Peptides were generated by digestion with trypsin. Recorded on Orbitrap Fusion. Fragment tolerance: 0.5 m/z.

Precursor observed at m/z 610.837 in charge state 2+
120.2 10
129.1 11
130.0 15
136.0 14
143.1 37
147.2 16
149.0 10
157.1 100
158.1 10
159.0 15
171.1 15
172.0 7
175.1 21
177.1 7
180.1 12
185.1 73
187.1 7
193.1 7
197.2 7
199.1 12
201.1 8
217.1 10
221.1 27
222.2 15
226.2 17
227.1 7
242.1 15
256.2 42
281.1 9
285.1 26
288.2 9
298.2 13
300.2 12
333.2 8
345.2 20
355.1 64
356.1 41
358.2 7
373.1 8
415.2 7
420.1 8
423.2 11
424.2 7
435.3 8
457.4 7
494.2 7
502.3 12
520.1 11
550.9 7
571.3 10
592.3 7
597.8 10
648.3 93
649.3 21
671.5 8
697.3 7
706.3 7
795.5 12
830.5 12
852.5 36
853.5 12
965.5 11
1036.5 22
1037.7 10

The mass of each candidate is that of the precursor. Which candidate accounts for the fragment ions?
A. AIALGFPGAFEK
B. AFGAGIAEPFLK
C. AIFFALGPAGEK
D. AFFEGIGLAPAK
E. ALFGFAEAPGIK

The answer is A. b and y ions matched: 11 for A, 1 for B, 5 for C, 1 for D and 3 for E.

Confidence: confident
Assignments:
mz,ion
147.2,y1
423.2,y3
494.2,y4
648.3,y6
795.5,y7
852.5,y8
965.5,y9
1036.5,y10
185.1,b2
256.2,b3
129.1,y1-H2O
130.0,y1-NH3
157.1,a2
120.2,imm. F
649.3,y6 isotope
853.5,y8 isotope
1037.7,y10 isotope